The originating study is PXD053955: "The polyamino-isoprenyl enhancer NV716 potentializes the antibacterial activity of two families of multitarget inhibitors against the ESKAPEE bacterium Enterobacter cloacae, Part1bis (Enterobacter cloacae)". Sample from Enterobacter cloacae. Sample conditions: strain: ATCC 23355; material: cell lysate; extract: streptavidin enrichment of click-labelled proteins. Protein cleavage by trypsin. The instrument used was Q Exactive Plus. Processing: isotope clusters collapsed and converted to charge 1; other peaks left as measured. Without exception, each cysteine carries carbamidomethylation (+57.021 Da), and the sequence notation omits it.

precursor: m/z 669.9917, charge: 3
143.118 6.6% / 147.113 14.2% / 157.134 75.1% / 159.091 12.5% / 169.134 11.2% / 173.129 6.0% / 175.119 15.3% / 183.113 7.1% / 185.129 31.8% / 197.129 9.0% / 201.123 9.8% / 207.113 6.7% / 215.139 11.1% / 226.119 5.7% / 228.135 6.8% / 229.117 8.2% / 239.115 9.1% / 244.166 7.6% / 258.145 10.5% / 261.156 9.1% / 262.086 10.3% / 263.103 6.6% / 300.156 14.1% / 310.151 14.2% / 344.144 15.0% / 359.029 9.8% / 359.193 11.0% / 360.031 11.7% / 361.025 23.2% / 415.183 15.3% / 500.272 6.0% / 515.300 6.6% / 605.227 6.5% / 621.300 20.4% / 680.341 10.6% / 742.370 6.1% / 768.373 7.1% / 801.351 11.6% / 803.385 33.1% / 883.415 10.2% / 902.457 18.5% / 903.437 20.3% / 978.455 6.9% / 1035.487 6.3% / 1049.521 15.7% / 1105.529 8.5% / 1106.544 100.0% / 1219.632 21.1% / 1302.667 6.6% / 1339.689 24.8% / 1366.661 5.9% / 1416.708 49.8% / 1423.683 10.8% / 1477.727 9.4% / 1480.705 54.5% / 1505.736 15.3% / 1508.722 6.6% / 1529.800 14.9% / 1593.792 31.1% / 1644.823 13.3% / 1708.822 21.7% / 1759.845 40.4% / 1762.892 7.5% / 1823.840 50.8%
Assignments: 147.113 -> y1; 359.193 -> y3; 515.300 -> y4; 803.385 -> y6; 902.457 -> y7; 1049.521 -> y8; 1106.544 -> y9; 1219.632 -> y10; 1366.661 -> y11; 1423.683 -> y12; 1480.705 -> y13; 1593.792 -> y14; 1708.822 -> y15; 1823.840 -> y16; 185.129 -> b2; 300.156 -> b3; 415.183 -> b4; 1302.667 -> y11-CH4SO; 1416.708 -> y13-CH4SO; 1529.800 -> y14-CH4SO; 1644.823 -> y15-CH4SO; 1759.845 -> y16-CH4SO; 157.134 -> a2; 201.123 -> internal LD-CO; 228.135 -> internal LGG; 229.117 -> internal LD; 262.086 -> internal GGM[Oxidation]; 344.144 -> internal LDD
Candidate: ALDDLGGM[Oxidation]IGFVCQRPDK (prob. 99%)
Modifications: oxidation on M8; Elemental formula: C85H138N24O28S2; Share of listed intensity explained: 65%; Cleavages seen: 14 of 17; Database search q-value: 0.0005; Protein: DEAD/DEAH box helicase family protein (HWQ14_10605, A0A7H8UE78); Protein's organism: Enterobacter cloacae; Residues the ladder does not order: A1-L2, C13-Q14, P16-D17